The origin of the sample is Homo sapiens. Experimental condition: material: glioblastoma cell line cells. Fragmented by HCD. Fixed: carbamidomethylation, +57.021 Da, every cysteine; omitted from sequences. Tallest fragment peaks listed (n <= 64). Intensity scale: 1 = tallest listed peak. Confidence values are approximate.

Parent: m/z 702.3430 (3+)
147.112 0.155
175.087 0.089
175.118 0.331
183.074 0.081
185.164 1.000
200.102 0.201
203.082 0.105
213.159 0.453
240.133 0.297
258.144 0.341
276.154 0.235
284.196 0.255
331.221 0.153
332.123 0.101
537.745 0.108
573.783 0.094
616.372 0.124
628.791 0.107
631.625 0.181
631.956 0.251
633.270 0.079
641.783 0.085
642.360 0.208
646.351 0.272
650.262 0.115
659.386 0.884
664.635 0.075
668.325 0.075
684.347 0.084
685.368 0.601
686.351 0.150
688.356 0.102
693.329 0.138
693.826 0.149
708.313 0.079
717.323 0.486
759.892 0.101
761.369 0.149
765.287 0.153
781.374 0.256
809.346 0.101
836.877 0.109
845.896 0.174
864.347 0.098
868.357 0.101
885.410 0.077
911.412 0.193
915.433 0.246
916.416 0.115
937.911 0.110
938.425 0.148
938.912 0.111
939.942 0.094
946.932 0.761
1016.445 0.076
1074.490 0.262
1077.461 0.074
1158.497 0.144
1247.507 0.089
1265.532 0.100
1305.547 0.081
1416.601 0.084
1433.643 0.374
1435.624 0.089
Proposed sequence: LVAMEKPASTNSDDVRDEK (very high)
Elemental formula: C86H145N25O34S
Monoisotopic mass: 2104.0106 Da
Mass error: -1.7 ppm
Bonds covered: 9 of 18
Protein: Glucose-6-phosphate 1-dehydrogenase (G6PD, P11413)
Organism: Homo sapiens
Precursor neutral mass: 2104.007 Da
What each peak is: 147.112 y1 | 175.087 internal AM-CO | 185.164 a2 | 203.082 internal AM | 213.159 b2 | 258.144 y2-H2O | 276.154 y2 | 284.196 b3 | 332.123 internal AME | 631.625 y17 3+ | 631.956 y17 3+ isotope | 646.351 y5 | 708.313 y13-H2O 2+ | 717.323 y13 2+ | 761.369 y6 | 781.374 y14 2+ | 845.896 y15 2+ | 911.412 y16 2+ | 915.433 b17 2+ | 938.425 y17-NH3 2+ | 946.932 y17 2+ | 1416.601 y13-NH3 | 1433.643 y13